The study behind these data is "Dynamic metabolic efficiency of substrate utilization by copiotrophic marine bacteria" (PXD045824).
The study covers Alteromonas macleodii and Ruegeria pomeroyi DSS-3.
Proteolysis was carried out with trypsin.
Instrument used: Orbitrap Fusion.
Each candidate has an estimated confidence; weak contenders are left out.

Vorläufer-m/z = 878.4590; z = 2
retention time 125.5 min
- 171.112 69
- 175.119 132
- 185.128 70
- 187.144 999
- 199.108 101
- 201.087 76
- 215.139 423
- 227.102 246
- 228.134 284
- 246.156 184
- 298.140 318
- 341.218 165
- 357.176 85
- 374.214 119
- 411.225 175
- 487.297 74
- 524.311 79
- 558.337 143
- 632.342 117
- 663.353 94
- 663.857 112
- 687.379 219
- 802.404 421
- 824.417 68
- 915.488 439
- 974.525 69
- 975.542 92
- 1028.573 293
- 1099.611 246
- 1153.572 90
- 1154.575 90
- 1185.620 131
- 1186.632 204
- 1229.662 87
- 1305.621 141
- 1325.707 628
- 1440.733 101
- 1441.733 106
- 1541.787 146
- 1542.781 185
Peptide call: TITDPEALIDEAIQAR
Confidence: near certain
Chemical formula: C75H126N20O28 | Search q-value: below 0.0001 | Neutral mass: 1754.903 Da | Order not fixed by the main ion series: T1-I2, P5-E6
What each peak is:
175.12 y1
185.13 internal AL
187.14 a2
199.11 internal PE-CO
201.09 internal EA
215.14 b2
227.10 internal PE
246.16 y2
298.14 internal PEA
374.21 y3
411.23 internal PEAL
487.30 y4
524.31 internal PEALI
558.34 y5
663.35 y12++
663.86 y12++ isotope
687.38 y6
802.40 y7
915.49 y8
1028.57 y9
1099.61 y10
1325.71 y12
1440.73 y13
1441.73 y13 isotope
1541.79 y14
1542.78 y14 isotope
Apparently also in the isolation window: VAGLDLPNPVGLAAGFDK, charge 2, m/z 877.48; its peaks: b2 171.11, b3 228.13, b4 341.22, y10 974.53, y12 1185.62